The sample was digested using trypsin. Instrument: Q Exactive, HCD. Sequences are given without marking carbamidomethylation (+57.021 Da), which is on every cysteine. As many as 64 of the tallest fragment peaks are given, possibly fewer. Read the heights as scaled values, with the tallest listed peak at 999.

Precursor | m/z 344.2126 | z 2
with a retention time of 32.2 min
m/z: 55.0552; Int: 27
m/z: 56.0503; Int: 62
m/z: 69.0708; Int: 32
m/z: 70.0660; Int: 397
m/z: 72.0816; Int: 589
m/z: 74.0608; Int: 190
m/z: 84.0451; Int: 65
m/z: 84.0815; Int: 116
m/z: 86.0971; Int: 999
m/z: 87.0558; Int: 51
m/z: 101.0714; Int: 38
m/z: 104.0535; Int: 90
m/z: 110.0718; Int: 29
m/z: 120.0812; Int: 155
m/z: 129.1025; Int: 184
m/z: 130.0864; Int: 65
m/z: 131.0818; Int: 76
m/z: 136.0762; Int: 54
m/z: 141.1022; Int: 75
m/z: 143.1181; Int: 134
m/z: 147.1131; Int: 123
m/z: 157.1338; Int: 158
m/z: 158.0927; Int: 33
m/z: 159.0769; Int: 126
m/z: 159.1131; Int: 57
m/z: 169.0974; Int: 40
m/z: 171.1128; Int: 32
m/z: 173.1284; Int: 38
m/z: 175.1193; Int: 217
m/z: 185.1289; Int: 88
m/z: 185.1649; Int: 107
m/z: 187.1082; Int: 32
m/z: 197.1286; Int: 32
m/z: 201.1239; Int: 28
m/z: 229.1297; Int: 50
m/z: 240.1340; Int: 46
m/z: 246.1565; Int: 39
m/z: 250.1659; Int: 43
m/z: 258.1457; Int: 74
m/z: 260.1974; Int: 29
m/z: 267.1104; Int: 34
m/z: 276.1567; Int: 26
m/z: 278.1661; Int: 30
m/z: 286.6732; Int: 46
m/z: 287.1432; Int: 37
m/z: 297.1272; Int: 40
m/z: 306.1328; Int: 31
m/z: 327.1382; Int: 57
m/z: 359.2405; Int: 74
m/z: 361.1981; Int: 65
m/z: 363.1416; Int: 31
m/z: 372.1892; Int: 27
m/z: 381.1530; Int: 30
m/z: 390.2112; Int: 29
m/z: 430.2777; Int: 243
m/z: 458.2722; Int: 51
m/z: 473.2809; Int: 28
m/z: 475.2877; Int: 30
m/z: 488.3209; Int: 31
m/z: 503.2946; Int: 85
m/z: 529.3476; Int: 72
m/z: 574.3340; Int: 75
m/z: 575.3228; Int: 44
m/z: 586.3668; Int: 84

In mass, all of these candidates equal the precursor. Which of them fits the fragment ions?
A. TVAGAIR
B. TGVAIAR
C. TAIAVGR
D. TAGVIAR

Option B, TGVAIAR.

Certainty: near certain, 99%
Peak labels: 175.1193 = y1; 246.1565 = y2; 359.2405 = y3; 430.2777 = y4; 529.3476 = y5; 586.3668 = y6; 159.0769 = b2; 258.1457 = b3; 158.0927 = y1-NH3; 229.1297 = y2-NH3; 240.1340 = b3-H2O; 74.0608 = a1; 131.0818 = a2; 143.1181 = int VA-CO; 157.1338 = int AI-CO; 171.1128 = int VA; 185.1289 = int AI; 72.0816 = imm V; 86.0971 = imm L/I